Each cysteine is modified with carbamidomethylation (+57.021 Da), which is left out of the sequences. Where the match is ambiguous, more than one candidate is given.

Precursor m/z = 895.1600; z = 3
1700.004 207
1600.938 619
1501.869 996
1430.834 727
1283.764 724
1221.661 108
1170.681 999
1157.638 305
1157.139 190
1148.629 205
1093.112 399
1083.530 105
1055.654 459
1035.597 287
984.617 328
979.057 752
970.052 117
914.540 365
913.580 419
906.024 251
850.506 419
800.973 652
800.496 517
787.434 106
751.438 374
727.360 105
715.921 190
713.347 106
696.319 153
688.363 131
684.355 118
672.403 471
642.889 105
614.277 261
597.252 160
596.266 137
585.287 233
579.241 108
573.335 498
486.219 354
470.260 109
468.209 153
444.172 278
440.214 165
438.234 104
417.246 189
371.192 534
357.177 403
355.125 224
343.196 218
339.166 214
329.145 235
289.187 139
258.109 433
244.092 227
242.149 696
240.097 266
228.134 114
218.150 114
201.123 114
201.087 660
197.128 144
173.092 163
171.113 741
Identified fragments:
ion	m/z
y2 +AK	218.150
y3 +A	289.187
y4 +Q	417.246
y6 +GV	573.335
y7 +V	672.403
y8 +K	800.496
y9 +L	913.580
y10 +A	984.617
y11 +A	1055.654
y12 +D	1170.681
y13 +I	1283.764
y14 +F	1430.834
y14(2+)	715.921
y15 +A	1501.869
y15(2+)	751.438
y16 +V	1600.938
y16(2+)	800.973
y17 +V	1700.004
y17(2+)	850.506
y18(2+) +Q	914.540
y19(2+) +E	979.057
y20(2+) +I	1035.597
y21(2+) +D	1093.112
y22(2+) +Q	1157.139
y23(2+) +E	1221.661
b2 +GL	171.113
b3 +A	242.149
b4 +E	371.192
b6 +QD	614.277
b7 +I	727.360
b10 +EQV	1083.530
y2-NH3	201.123
y18-NH3(2+)	906.024
y19-H2O(2+)	970.052
y22-NH3(2+)	1148.629
b6-H2O	596.266
b6-NH3	597.252
a4	343.196
int. AE-CO	173.092
int. AE	201.087
int. QV	228.134
int. EQ-H2O	240.097
int. QD	244.092
int. EQ	258.109
int. AEQ	329.145
int. QDI	357.177
int. AEQD	444.172
int. IEQV	470.260
int. EQDI	486.219
y22(2+) iso1	1157.638
Match: GLAEQDIEQVVAFIDAALKVGVQAAK (0.99)
PTMs: none | Formula: C120H199N31O38 | Theoretical neutral mass: 2682.4592 Da | Matched intensity: 90% | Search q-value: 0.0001

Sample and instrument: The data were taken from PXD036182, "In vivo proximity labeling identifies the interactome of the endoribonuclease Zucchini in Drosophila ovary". Sample species: Drosophila melanogaster. The sample: material: ovary; genotype: transgenic Zucchini-TurboID; treatment: bait: Zucchini-TurboID; extract: streptavidin-enriched biotinylated peptides. The digest was prepared with trypsin. Fragment spectra were generated by HCD and measured on Orbitrap Eclipse.